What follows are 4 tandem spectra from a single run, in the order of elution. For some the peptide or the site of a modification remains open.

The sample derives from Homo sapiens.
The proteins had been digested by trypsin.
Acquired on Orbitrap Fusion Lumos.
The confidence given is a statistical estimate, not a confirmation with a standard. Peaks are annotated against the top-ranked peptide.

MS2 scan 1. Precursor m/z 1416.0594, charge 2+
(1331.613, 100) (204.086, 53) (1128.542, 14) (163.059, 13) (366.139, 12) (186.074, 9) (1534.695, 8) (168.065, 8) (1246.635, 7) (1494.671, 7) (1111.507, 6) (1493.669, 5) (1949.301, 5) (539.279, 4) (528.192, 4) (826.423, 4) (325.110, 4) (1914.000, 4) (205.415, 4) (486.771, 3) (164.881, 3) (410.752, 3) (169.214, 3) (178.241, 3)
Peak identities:
168.065	oxonium HexNAc-2H2O
186.074	oxonium HexNAc-H2O
204.086	oxonium HexNAc
366.139	oxonium HexHexNAc
528.192	oxonium Hex2HexNAc
539.279	y5
826.423	y8
1128.542	Y0
1331.613	Y1
1534.695	Y2
Sequences that fit:
#1 GN(HexNAc2Hex8)MSSLGFTSK (prob. 90%)
Error: -1.8 ppm; Share of listed intensity explained: 76%; Backbone bonds with an ion: 2 of 10

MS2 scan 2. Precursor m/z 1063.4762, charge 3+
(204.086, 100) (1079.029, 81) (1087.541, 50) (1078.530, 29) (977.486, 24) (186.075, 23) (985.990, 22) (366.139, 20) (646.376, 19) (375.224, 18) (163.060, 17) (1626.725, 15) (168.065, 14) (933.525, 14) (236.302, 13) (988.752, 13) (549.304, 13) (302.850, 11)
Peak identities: no ion series assigned
Sequences that fit: not identified

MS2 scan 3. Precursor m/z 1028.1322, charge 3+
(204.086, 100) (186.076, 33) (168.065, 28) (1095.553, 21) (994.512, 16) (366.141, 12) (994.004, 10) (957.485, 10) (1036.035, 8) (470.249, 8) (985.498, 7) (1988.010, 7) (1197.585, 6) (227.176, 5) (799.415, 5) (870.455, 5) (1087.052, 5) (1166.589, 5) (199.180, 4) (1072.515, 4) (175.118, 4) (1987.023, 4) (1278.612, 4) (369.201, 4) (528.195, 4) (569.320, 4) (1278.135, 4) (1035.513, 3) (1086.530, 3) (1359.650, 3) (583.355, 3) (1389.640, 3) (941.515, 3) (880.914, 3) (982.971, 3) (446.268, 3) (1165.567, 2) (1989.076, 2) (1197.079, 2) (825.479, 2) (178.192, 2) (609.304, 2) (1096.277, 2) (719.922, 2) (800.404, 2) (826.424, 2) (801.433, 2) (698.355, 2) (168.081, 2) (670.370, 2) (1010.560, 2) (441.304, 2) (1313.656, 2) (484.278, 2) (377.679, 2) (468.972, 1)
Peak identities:
168.065	oxonium HexNAc-2H2O
175.118	y1
186.076	oxonium HexNAc-H2O
199.180	a2
204.086	oxonium HexNAc
227.176	b2
366.141	oxonium HexHexNAc
369.201	y3
441.304	b4
470.249	y4
528.195	oxonium Hex2HexNAc
569.320	y5
670.370	b6-H2O
698.355	y6
799.415	y7
870.455	y8
880.914	y16(2+)
957.485	y9
994.004	Y0(2+)
994.512	Y0(2+)+i
1072.515	y10
1095.553	Y1(2+)
1197.079	Y2(2+)
1197.585	Y2(2+)+i
1987.023	Y0
1988.010	Y0+i
Sequences that fit:
#1 ILLTC(cam)SLN(HexNAc3Hex3)DSATEVTGHR (prob. 90%)
Error: -1.9 ppm; Share of listed intensity explained: 78%; Backbone bonds with an ion: 11 of 17

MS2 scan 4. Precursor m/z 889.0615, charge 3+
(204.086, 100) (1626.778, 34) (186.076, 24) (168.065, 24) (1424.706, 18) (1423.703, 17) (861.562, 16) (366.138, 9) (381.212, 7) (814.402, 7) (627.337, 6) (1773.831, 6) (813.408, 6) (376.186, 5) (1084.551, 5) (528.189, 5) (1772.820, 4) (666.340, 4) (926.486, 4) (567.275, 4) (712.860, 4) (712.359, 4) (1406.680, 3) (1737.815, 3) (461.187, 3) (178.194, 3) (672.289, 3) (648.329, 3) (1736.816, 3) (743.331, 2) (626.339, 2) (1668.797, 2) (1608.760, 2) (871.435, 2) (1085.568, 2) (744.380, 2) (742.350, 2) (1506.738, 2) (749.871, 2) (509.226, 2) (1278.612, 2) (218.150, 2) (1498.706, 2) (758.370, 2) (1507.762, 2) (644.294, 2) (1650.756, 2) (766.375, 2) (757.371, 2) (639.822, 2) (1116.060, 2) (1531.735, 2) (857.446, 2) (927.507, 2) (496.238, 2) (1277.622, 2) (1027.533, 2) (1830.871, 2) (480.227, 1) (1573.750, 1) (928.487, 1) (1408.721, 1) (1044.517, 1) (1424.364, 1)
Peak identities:
168.065	oxonium HexNAc-2H2O
186.076	oxonium HexNAc-H2O
204.086	oxonium HexNAc
366.138	oxonium HexHexNAc
381.212	y3
480.227	b6-H2O
496.238	y4
528.189	oxonium Hex2HexNAc
567.275	y5
639.822	y12-NH3(2+)
648.329	y12(2+)
666.340	y6
712.359	Y0(2+)
712.860	Y0(2+)+i
758.370	b8
813.408	y7
857.446	b9
926.486	y8
928.487	b10
1027.533	y9
1084.551	y10
1277.622	b13
1278.612	y12-NH3
1423.703	Y0
1424.706	Y0+i
1626.778	Y1
Sequences that fit:
#1 AGPNGTLFVADAYK plus an N-glycan near 1241 Da; its composition is open (prob. 90%)